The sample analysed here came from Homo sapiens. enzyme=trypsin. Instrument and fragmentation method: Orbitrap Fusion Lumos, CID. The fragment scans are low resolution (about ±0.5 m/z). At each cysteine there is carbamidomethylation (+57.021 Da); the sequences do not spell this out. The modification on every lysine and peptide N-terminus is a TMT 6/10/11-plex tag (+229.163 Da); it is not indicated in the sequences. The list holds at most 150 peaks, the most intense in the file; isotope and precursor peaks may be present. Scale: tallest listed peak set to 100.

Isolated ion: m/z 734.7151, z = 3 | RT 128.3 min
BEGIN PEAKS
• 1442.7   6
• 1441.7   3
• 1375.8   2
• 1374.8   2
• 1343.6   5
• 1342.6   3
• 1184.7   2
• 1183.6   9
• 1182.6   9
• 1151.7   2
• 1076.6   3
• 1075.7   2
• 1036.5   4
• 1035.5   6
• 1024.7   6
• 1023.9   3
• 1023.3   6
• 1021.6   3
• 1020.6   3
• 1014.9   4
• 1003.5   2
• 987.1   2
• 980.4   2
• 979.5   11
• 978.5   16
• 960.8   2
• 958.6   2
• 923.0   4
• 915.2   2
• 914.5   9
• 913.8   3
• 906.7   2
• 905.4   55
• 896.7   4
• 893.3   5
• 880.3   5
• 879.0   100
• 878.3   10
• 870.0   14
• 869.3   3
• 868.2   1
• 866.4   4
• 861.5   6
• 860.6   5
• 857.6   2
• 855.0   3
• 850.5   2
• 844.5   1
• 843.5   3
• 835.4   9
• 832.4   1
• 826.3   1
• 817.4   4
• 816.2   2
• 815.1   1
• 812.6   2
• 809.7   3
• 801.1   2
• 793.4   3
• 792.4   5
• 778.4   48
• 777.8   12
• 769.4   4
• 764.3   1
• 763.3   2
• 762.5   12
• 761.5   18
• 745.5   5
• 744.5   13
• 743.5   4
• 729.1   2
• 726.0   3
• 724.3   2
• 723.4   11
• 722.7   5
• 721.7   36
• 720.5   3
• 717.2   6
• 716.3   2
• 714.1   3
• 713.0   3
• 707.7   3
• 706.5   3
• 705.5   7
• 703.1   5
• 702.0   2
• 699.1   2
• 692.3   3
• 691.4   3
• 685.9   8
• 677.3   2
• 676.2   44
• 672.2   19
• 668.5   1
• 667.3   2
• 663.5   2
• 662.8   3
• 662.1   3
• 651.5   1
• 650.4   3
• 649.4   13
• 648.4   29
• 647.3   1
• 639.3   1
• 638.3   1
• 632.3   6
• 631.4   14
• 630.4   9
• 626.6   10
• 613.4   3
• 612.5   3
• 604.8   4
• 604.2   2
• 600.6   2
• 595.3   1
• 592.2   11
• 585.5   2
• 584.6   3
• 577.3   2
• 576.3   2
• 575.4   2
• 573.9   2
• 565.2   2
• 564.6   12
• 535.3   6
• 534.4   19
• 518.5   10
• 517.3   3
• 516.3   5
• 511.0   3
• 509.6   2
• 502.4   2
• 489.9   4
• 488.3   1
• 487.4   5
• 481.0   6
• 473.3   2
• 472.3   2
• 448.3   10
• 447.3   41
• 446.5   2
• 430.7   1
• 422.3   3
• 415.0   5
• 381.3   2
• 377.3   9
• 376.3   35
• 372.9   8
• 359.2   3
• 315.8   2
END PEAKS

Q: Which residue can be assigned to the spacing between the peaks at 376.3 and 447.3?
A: With a residue mass of 71.0, alanine (A) matches the gap of 71.0.

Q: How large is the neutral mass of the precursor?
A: The value is 2201.123 Da, the product of (m/z − 1.00728) and 3.

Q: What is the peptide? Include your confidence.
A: EQSMSSVGFCVINSAK (firm)

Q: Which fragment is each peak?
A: 447.3 = y2; 721.7 = b11²⁺; 376.3 = y1; 648.4 = y4; 672.2 = b10²⁺; 534.4 = y3; 761.5 = y5; 978.5 = b7; 631.4 = y4-NH3; 649.4 = y4 iso1; 744.5 = y5-NH3; 777.8 = b12²⁺; 762.5 = y5 iso1; 592.2 = b9²⁺; 979.5 = b7 iso1; 448.3 = y2 iso1; 518.5 = b8²⁺; 878.3 = b14²⁺; 630.4 = y4-H2O; 1182.6 = b9; 377.3 = y1 iso1; 835.4 = b13²⁺; 705.5 = b4; 535.3 = y3 iso1; 632.3 = y4-NH3 iso1; 1035.5 = b8; 745.5 = y5-NH3 iso1; 516.3 = y3-H2O; 860.6 = y6; 792.4 = b5; 487.4 = b2; 743.5 = y5-H2O; 1036.5 = b8 iso1; 706.5 = b4 iso1; 359.2 = b1; 1342.6 = b10; 1441.7 = b11; 1020.6 = y7; 793.4 = b5 iso1; 843.5 = y6-NH3; 1003.5 = y7-NH3; 844.5 = y6-NH3 iso1; 488.3 = b2 iso1